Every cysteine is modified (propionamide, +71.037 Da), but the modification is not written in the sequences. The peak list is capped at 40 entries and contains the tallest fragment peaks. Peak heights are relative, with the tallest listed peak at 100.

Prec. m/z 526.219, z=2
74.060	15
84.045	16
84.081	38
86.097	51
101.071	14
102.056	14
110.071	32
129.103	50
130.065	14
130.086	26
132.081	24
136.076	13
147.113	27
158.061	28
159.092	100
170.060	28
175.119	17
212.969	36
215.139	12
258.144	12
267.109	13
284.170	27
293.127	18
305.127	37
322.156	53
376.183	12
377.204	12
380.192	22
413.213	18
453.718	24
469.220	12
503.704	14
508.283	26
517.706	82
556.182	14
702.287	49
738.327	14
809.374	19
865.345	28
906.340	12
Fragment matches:
147.11	y1 +K
413.21	y3 +HE
702.29	y5 +CD
865.35	y6 +Y
129.10	y1-H2O
130.09	y1-NH3
258.14	y2-H2O
322.16	a2
517.71	parent-NH3++
267.11	int(HE)
556.18	int(CDHE)
84.05	imm(E-H2O)
84.08	imm(K-NH3)
102.06	imm(E)
110.07	imm(H)
136.08	imm(Y)
159.09	imm(W)
Match: WYCDHEK
Assignment confidence: probable
Formula: C47H62N12O14S
Matched intensity: 55%
Backbone bonds with an ion: 4 of 6
Order not shown by the fragments: C3-D4, H5-E6

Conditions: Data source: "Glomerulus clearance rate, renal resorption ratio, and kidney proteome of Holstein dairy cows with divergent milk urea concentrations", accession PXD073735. Sampled organism(s): Bos taurus. Recorded for this sample: strain: German Holstein; material: kidney cortex and medulla; medium: total mixed ration, 15% crude protein. Digestion protease: trypsin. Instrument | Q Exactive HF.